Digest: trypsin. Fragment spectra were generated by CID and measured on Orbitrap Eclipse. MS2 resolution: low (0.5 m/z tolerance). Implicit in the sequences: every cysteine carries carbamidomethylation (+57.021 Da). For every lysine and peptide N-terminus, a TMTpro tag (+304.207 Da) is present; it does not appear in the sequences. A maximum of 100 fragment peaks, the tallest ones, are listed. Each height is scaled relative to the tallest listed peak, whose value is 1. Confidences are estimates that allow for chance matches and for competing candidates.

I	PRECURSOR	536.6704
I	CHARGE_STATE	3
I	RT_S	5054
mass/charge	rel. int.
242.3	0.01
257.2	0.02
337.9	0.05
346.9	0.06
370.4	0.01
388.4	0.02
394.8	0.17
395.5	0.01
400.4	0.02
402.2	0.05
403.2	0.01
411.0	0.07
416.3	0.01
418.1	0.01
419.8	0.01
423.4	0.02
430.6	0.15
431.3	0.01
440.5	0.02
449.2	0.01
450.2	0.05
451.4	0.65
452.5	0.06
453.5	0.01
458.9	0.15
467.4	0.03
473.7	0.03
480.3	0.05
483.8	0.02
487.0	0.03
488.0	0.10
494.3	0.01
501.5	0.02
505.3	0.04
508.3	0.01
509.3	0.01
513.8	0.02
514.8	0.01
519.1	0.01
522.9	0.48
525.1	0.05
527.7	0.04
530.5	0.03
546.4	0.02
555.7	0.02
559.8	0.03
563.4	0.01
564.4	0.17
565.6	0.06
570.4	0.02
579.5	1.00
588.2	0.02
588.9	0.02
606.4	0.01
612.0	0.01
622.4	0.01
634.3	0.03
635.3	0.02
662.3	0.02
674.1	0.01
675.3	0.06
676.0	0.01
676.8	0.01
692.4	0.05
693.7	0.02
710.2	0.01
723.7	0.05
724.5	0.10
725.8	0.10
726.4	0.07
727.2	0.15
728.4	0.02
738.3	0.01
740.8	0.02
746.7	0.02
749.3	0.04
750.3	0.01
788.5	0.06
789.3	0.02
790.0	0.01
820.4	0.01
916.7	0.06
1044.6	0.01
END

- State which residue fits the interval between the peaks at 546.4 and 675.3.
  Between the peaks lies a gap of 128.9, matching glutamate (E), for which the residue mass is 129.0.

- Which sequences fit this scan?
  LQELQQLK, very high

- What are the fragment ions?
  {"579.5": "b7²⁺", "451.4": "y1", "522.9": "b6²⁺", "564.4": "y2", "394.8": "b4²⁺", "458.9": "b5²⁺", "411.0": "y4²⁺", "788.5": "b4", "675.3": "b3", "452.5": "y1+i", "346.9": "y3²⁺", "692.4": "y3", "467.4": "y5²⁺", "546.4": "b2", "789.3": "b4+i"}

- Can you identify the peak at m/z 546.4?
  Peak m/z 546.4 -> b2: the first 2 residues (LQ), charge 1+.

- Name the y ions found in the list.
  y1, y2, y3, y4 and y5.

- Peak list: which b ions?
  b2, b3, b4, b5, b6 and b7.

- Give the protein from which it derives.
  Interferon-induced 35 kDa protein homolog (Ifi35, Q9D8C4), residues 23 to 30.